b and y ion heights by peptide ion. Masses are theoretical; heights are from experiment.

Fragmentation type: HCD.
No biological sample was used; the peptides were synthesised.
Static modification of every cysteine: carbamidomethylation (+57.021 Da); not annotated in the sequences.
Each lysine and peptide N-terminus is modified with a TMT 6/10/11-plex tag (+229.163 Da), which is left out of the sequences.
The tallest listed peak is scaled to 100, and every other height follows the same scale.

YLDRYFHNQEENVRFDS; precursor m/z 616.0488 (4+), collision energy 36
106.050 8 y1
221.077 3 y2
389.226 17 b4^2+
393.234 7 b1
408.884 13 b7^3+
446.898 51 b8^3+
470.758 8 b5^2+
489.584 24 b9^3+
506.318 4 b2
524.246 21 y4
532.598 15 b10^3+
544.292 67 b6^2+
575.612 7 b11^3+
612.822 100 b7^2+
613.627 3 b12^3+
621.345 30 b3
623.315 17 y5
669.843 49 b8^2+
733.873 9 b9^2+
737.358 37 y6
798.394 4 b10^2+
866.400 33 y7
978.435 4 y15^2+
995.443 20 y8
1123.501 4 y9

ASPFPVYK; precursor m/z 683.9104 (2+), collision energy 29
301.207 52 b1
368.234 7 y4^2+
376.276 31 y1
388.239 100 b2
441.768 2 y5^2+
485.292 2 b3
490.294 2 y6^2+
533.810 12 y7^2+
539.339 30 y2
632.361 54 b4
638.407 5 y3
735.460 92 y4
828.482 20 b6
882.529 11 y5
979.581 87 y6
991.545 14 b7
1066.613 43 y7

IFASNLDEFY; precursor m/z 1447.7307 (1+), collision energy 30
329.150 2 y2
343.254 87 b1
490.323 82 b2
561.360 79 b3
648.392 48 b4
762.435 80 b5
875.519 38 b6
990.546 100 b7
1119.588 52 b8
1266.657 17 b9

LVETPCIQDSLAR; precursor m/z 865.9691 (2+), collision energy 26
175.119 25 y1
246.156 4 y2
343.254 80 b1
359.240 2 y3
442.323 51 b2
446.272 100 y4
530.266 2 y9^2+
561.299 5 y5
571.365 67 b3
672.413 69 b4
689.358 6 y6
802.442 6 y7
929.496 11 b6
962.472 4 y8
1042.580 15 b7
1059.525 70 y9
1160.573 48 y10
1170.639 7 b8
1285.666 56 b9
1289.615 44 y11
1372.698 5 b10
1388.684 59 y12
1485.782 5 b11
1556.819 11 b12

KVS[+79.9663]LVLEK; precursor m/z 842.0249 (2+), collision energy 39
376.276 100 y1
499.280 11 y6^2+
505.318 40 y2
587.428 92 b1
618.402 45 y3
686.497 29 b2
717.471 21 y4
830.555 15 y5

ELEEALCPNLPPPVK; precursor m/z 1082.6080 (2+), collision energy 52
359.213 100 b1
376.276 39 y1
472.297 36 b2
475.344 8 y2
572.397 26 y3
601.339 58 b3
669.450 17 y4
730.382 61 b4
766.502 1 y5
801.419 31 b5
914.503 5 b6

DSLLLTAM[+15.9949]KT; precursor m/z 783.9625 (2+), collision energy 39
345.197 71 b1
432.229 83 b2
477.323 28 y2
545.313 100 b3
624.359 3 y3
658.397 99 b4
695.396 3 y4
724.433 1 b9^2+
771.481 42 b5
796.444 4 y5
872.529 21 b6
909.528 2 y6
943.566 10 b7
1022.612 1 y7

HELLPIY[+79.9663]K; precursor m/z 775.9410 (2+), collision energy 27
367.229 23 b1
376.276 11 y1
496.272 26 b2
609.356 38 b3
619.305 6 y2
722.440 92 b4
732.389 4 y3
829.442 100 y4
932.577 3 b6
942.526 22 y5
1055.610 13 y6
1175.606 3 b7
1184.653 4 y7

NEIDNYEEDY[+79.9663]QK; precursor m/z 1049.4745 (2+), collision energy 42
344.213 63 b1
376.276 56 y1
473.256 100 b2
504.334 17 y2
586.340 28 b3
701.367 70 b4
747.364 18 y3
815.410 30 b5
862.391 6 y4
978.473 13 b6
1107.516 10 b7
1351.585 9 b9
1397.582 5 y8

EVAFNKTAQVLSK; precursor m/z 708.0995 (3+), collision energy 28
359.213 40 b1
376.276 40 y1
458.281 33 b2
463.308 60 y2
529.318 20 b3
574.347 33 b6^2+
576.392 67 y3
624.871 53 b7^2+
660.390 67 b8^2+
666.934 20 y8^2+
675.460 40 y4
723.956 20 y9^2+
724.419 100 b9^2+
773.953 93 b10^2+
803.519 33 y5
830.495 47 b11^2+
833.009 40 y11^2+
874.011 27 b12^2+
874.556 40 y6
882.543 27 y12^2+
975.604 13 y7

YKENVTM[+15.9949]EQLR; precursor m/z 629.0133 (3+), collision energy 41
175.119 87 y1
288.203 9 y2
375.749 15 b2^2+
393.234 24 b1
416.262 38 y3
440.271 46 b3^2+
497.292 100 b4^2+
545.304 18 y4
546.826 47 b5^2+
597.350 60 b6^2+
670.868 6 b7^2+
735.389 3 b8^2+
746.903 2 y10^2+
799.418 2 b9^2+
879.534 2 b3
993.577 11 b4
1092.645 2 b5
1193.693 3 b6

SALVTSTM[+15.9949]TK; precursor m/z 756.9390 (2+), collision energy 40
317.202 40 b1
376.276 59 y1
388.239 73 b2
477.323 23 y2
501.323 100 b3
600.392 59 b4
701.440 28 b5
788.472 12 b6
812.439 3 y5
889.519 8 b7
913.486 3 y6
1137.602 2 b9

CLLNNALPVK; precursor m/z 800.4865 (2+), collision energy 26
376.276 30 y1
390.201 12 b1
503.285 14 b2
572.397 100 y3
616.369 17 b3
685.481 13 y4
730.412 9 b4
756.518 10 y5
844.455 11 b5
870.561 9 y6
915.492 26 b6
984.604 16 y7
1028.576 71 b7
1097.688 9 y8
1210.772 6 y9
1224.697 15 b9